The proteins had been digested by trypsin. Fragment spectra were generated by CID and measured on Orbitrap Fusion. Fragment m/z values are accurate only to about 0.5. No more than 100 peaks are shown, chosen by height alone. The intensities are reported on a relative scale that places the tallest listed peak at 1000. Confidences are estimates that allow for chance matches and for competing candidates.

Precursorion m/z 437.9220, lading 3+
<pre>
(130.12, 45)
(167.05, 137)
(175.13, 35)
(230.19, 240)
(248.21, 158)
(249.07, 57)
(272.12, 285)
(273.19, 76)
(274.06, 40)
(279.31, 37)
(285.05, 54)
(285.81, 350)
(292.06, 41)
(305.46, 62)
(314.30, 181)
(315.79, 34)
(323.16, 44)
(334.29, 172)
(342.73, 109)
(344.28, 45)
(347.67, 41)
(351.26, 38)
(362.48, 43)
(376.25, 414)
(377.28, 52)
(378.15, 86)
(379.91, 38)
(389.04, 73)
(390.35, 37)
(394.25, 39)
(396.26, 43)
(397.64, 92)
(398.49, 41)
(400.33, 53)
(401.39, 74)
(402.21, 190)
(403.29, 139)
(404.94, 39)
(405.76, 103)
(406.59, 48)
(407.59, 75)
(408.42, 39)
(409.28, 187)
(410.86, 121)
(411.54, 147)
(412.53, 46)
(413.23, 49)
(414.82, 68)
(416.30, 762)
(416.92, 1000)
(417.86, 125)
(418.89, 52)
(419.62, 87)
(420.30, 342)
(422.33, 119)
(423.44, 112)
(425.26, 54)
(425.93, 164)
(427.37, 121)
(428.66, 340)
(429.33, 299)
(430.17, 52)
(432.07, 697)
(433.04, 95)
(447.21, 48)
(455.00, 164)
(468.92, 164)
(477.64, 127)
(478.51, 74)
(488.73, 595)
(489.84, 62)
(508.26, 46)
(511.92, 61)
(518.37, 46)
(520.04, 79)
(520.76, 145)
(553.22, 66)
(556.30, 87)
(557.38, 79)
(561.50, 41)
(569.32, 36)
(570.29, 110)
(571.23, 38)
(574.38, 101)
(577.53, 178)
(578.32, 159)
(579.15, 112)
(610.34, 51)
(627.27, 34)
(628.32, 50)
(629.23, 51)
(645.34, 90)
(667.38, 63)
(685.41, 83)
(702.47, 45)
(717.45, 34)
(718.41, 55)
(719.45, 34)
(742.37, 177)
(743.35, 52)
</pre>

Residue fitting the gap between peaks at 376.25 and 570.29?
Subtraction gives 194.04, which matches the residue mass of histidine (H) with carbamidomethylation (194.08).

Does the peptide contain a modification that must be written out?
Yes. Modification(s): a TMT 6/10/11-plex tag on the N-terminus, carbamidomethylation on H7 and a TMT 6/10/11-plex tag on K8.

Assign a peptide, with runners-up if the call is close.
- (tmt)-NVNAGGH(cam)K(tmt)	0.90

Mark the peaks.
y2²⁺ = 285.81, y4²⁺ = 342.73, b1 = 344.28, y1 = 376.25, y1 M+1 = 377.28, y5²⁺ = 378.15, p-H2O³⁺ = 432.07, b7²⁺ = 468.92, y2 = 570.29, y2 M+1 = 571.23, b4 = 628.32, b5 = 685.41, b6 = 742.37, b6 M+1 = 743.35